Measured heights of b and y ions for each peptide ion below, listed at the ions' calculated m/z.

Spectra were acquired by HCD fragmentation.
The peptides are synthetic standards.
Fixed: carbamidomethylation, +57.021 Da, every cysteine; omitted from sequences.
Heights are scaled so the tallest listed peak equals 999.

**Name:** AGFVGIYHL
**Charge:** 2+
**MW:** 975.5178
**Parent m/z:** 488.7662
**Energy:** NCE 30
129.066 [40] <b2>
132.102 [20] <y1>
269.161 [280] <y2>
276.134 [519] <b3>
351.203 [50] <y6^2>
375.203 [70] <b4>
424.737 [40] <y7^2>
432.224 [230] <y3>
545.308 [80] <y4>
602.330 [999] <y5>
701.398 [450] <y6>
848.466 [60] <y7>
905.488 [80] <y8>
END

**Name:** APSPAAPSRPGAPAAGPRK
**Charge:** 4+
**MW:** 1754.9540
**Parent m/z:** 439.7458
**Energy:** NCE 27
169.097 [330] <b2>
229.148 [30] <y4^2>
256.129 [240] <b3>
264.666 [40] <y5^2>
348.711 [100] <y7^2>
353.182 [10] <b4>
400.267 [50] <y3>
418.225 [10] <b9^2>
421.242 [220] <y13^3>
424.219 [30] <b5>
444.921 [130] <y14^3>
457.288 [130] <y4>
461.267 [20] <y10^2>
468.600 [40] <y15^3>
495.256 [120] <b6>
500.951 [999] <y16^3>
528.325 [170] <y5>
529.962 [180] <y17^3>
530.780 [130] <b12^2>
562.313 [10] <y18^3>
579.307 [30] <b13^2>
582.833 [40] <y12^2>
599.362 [60] <y6>
614.825 [40] <b14^2>
631.360 [939] <y13^2>
666.878 [500] <y14^2>
696.415 [30] <y7>
702.397 [470] <y15^2>
750.923 [70] <y16^2>
794.439 [10] <y17^2>
805.432 [40] <b18^2>
921.526 [10] <y10>
END

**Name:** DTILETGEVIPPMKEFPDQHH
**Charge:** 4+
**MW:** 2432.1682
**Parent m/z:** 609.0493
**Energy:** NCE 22
156.077 [40] <y1>
217.082 [80] <b2>
317.141 [20] <y5^2>
330.166 [50] <b3>
421.194 [20] <y3>
443.250 [30] <b4>
454.880 [270] <y11^3>
492.575 [30] <y12^3>
572.293 [30] <b5>
587.619 [10] <y15^3>
621.302 [30] <y16^3>
633.274 [100] <y5>
664.316 [50] <y17^3>
673.340 [30] <b6>
681.817 [999] <y11^2>
702.010 [110] <y18^3>
730.362 [20] <b7>
738.359 [100] <y12^2>
739.705 [60] <y19^3>
787.893 [40] <y13^2>
859.404 [60] <b8>
880.925 [20] <y15^2>
931.449 [50] <y16^2>
958.473 [120] <b9>
995.970 [20] <y17^2>
1071.557 [10] <b10>
END

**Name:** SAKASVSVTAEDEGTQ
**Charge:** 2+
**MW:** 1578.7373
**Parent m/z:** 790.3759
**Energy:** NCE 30
147.076 [999] <y1>
159.076 [50] <b2>
248.124 [420] <y2>
287.171 [90] <b3>
305.146 [170] <y3>
358.208 [220] <b4>
416.232 [20] <b9^2>
434.188 [80] <y4>
445.241 [140] <b5>
451.751 [20] <b10^2>
544.309 [330] <b6>
549.215 [100] <y5>
573.786 [40] <b12^2>
631.341 [130] <b7>
638.307 [40] <b13^2>
678.258 [70] <y6>
717.341 [50] <b15^2>
730.409 [280] <b8>
749.295 [70] <y7>
831.457 [150] <b9>
850.342 [130] <y8>
902.494 [100] <b10>
1031.537 [130] <b11>
1036.443 [30] <y10>
1146.564 [160] <b12>
1275.606 [150] <b13>
1332.628 [70] <b14>
1433.675 [80] <b15>
END

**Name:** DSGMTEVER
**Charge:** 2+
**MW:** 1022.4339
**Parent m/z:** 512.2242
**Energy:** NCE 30
175.119 [100] <y1>
203.066 [160] <b2>
260.088 [240] <b3>
304.162 [70] <y2>
317.164 [20] <y5^2>
382.684 [10] <y6^2>
391.128 [30] <b4>
403.230 [180] <y3>
492.176 [20] <b5>
532.273 [280] <y4>
633.320 [999] <y5>
764.361 [200] <y6>
821.382 [599] <y7>
908.414 [10] <y8>
END

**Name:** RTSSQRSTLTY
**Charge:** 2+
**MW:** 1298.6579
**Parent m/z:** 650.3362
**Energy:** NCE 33
182.081 [485] <y1>
258.156 [86] <b2>
283.129 [885] <y2>
345.188 [114] <b3>
358.694 [542] <b6^2>
396.213 [57] <y3>
402.210 [200] <b7^2>
432.220 [143] <b4>
452.733 [257] <b8^2>
509.275 [285] <b9^2>
559.799 [999] <b10^2>
716.380 [57] <b6>
868.452 [57] <y7>
955.484 [200] <y8>
1042.516 [371] <y9>
1143.564 [628] <y10>
END

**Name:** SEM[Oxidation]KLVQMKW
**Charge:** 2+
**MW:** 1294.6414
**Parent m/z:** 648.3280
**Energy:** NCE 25
205.097 [500] <y1>
333.192 [500] <y2>
540.291 [749] <y8^2>
546.283 [749] <b9^2>
592.291 [500] <y4>
605.296 [500] <b5>
691.360 [250] <y5>
704.365 [749] <b6>
804.444 [250] <y6>
832.423 [500] <b7>
963.464 [999] <b8>
END

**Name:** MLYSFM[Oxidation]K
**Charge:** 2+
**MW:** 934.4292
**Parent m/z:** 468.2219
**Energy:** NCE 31
147.113 [79] <y1>
245.132 [420] <b2>
294.148 [352] <y2>
346.160 [34] <y5^2>
408.195 [23] <b3>
441.217 [238] <y3>
528.249 [477] <y4>
691.312 [999] <y5>
804.396 [329] <y6>
END

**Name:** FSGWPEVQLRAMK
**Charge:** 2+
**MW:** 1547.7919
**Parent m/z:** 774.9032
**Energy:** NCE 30
147.113 [50] <y1>
235.108 [60] <b2>
292.129 [80] <b3>
478.208 [100] <b4>
505.292 [40] <y4>
536.303 [340] <y9^2>
618.376 [40] <y5>
629.342 [60] <y10^2>
657.853 [70] <y11^2>
701.369 [40] <y12^2>
746.434 [90] <y6>
845.503 [90] <y7>
974.545 [60] <y8>
1071.598 [999] <y9>
1314.699 [30] <y11>
END

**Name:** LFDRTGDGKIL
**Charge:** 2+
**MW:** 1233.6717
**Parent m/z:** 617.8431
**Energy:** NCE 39
132.102 [80] <y1>
245.186 [200] <y2>
261.160 [100] <b2>
376.187 [30] <b3>
495.754 [80] <b9^2>
532.288 [140] <b4>
552.296 [529] <b10^2>
633.336 [50] <b5>
690.357 [70] <b6>
805.384 [999] <b7>
862.405 [490] <b8>
974.527 [70] <y9>
990.500 [829] <b9>
1121.595 [30] <y10>
END

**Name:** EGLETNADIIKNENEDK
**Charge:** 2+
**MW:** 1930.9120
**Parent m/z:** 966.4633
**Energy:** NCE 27
147.113 [136] <y1>
187.071 [136] <b2>
262.140 [500] <y2>
300.155 [227] <b3>
391.182 [136] <y3>
429.198 [182] <b4>
495.249 [45] <y8^2>
505.225 [363] <y4>
530.246 [91] <b5>
634.268 [182] <y5>
644.289 [91] <b6>
701.844 [136] <y12^2>
715.326 [91] <b7>
748.311 [681] <y6>
752.368 [545] <y13^2>
816.889 [454] <y14^2>
830.353 [318] <b8>
873.431 [318] <y15^2>
876.406 [999] <y7>
893.411 [136] <b16^2>
901.942 [454] <y16^2>
943.437 [227] <b9>
989.490 [681] <y8>
1056.521 [182] <b10>
1102.574 [500] <y9>
1217.601 [545] <y10>
1288.638 [363] <y11>
1298.659 [45] <b12>
1402.681 [409] <y12>
1427.701 [136] <b13>
1503.729 [454] <y13>
1541.744 [45] <b14>
1632.771 [136] <y14>
1670.787 [182] <b15>
1785.814 [136] <b16>
END

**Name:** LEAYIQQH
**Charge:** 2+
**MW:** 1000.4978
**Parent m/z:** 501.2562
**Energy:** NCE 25
156.077 [50] <y1>
243.134 [739] <b2>
263.143 [30] <y4^2>
284.135 [70] <y2>
314.171 [210] <b3>
344.674 [30] <y5^2>
380.193 [40] <y6^2>
412.194 [150] <y3>
444.714 [10] <y7^2>
477.234 [60] <b4>
525.278 [260] <y4>
590.318 [20] <b5>
688.341 [280] <y5>
759.378 [999] <y6>
888.421 [180] <y7>
END

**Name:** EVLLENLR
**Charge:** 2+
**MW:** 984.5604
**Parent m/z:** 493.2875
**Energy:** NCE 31
175.119 [90] <y1>
229.118 [280] <b2>
288.203 [50] <y2>
322.690 [50] <y5^2>
342.202 [50] <b3>
379.232 [30] <y6^2>
402.246 [280] <y3>
531.289 [999] <y4>
644.373 [999] <y5>
757.457 [949] <y6>
856.525 [20] <y7>
END

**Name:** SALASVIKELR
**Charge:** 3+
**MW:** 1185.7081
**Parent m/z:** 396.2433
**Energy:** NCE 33
159.076 [460] <b2>
175.119 [180] <y1>
272.160 [180] <b3>
273.174 [50] <y4^2>
288.203 [480] <y2>
329.716 [170] <y5^2>
379.250 [140] <y6^2>
417.246 [310] <y3>
422.766 [460] <y7^2>
458.285 [529] <y8^2>
514.827 [180] <y9^2>
545.341 [809] <y4>
550.345 [30] <y10^2>
658.425 [999] <y5>
757.493 [260] <y6>
844.525 [659] <y7>
915.562 [330] <y8>
END